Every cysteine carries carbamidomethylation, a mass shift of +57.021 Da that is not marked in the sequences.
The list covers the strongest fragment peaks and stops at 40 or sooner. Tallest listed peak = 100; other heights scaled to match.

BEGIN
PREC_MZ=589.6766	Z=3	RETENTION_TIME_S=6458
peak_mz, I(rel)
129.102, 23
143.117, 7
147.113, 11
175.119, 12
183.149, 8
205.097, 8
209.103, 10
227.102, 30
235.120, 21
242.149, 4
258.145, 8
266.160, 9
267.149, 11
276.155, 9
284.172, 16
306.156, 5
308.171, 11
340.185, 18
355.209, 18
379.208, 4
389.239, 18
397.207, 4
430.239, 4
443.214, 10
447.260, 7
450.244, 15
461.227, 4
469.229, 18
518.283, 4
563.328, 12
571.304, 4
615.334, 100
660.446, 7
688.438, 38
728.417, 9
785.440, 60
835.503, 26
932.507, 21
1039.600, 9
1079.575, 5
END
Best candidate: KLISFVFFGLPEIEK
Reliability: 99%
Not ruled out: none close
Bond coverage: 9 of 14
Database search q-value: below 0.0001
Protein: General secretion pathway protein A (MXAN_5765, Q1D0C1)
Position in protein: 160-174
Protein's organism: Myxococcus xanthus
Measured neutral mass: 1766.008 Da
Residues whose order the peaks leave open: K1-V6
Fragment annotation: 615.334 y5 | 785.440 y7 | 688.438 b6 | 227.102 int(PE) | 835.503 b7 | 129.102 y1-H2O | 932.507 y8 | 389.239 y3 | 469.229 int(PEIE) | 340.185 int(LPE) | 308.171 y5²⁺ | 147.113 y1 | 1039.600 b9 | 728.417 y6 | 276.155 y2 | 258.145 y2-H2O | 205.097 int(FG) | 447.260 int(ISFV) | 660.446 a6 | 1079.575 y9 | 518.283 y4 | 397.207 int(GLPE)

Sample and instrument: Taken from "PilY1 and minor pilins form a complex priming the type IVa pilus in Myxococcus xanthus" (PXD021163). Organism of origin: Myxococcus xanthus DK 1622. Peptides were generated by digestion with trypsin. Recorded on Q Exactive.